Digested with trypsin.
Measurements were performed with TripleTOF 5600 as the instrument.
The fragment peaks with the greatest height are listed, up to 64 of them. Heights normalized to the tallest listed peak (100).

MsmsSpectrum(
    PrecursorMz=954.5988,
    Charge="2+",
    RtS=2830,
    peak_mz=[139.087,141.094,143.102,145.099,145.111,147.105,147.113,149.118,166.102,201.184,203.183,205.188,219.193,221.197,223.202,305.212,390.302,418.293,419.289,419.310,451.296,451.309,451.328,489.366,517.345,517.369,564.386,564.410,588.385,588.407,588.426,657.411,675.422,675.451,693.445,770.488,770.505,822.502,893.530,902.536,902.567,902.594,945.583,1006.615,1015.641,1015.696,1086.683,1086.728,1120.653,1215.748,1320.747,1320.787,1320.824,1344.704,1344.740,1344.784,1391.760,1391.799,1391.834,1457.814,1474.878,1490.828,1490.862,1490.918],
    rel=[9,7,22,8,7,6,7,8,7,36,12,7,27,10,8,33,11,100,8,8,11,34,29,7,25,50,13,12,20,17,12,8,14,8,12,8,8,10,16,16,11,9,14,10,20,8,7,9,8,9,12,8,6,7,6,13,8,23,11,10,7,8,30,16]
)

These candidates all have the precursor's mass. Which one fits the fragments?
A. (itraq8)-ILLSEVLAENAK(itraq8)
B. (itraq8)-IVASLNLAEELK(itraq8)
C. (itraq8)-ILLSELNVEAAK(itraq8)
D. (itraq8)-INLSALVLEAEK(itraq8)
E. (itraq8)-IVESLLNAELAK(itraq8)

Option B, (itraq8)-IVASLNLAEELK(itraq8). Match counts for b and y ions: 2 for A, 18 for B, 2 for C, 4 for D and 4 for E.

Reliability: very strong
Identified fragments:
ion	m/z
cleaved tag	305.212
a_1	390.302
b_1	418.293
y_1	451.328
a_2	489.366
b_2	517.369
y_2	564.410
b_3	588.407
b_4-H2O	657.411
b_4	675.422
y_3	693.445
b_5-H2O	770.505
y_4	822.502
y_5	893.530
b_6	902.567
precursor-H2O++	945.583
y_6	1006.615
b_7	1015.641
b_8	1086.683
y_7	1120.653
b_9	1215.748
y_9	1320.787
b_10	1344.784
y_10	1391.799
y_11	1490.862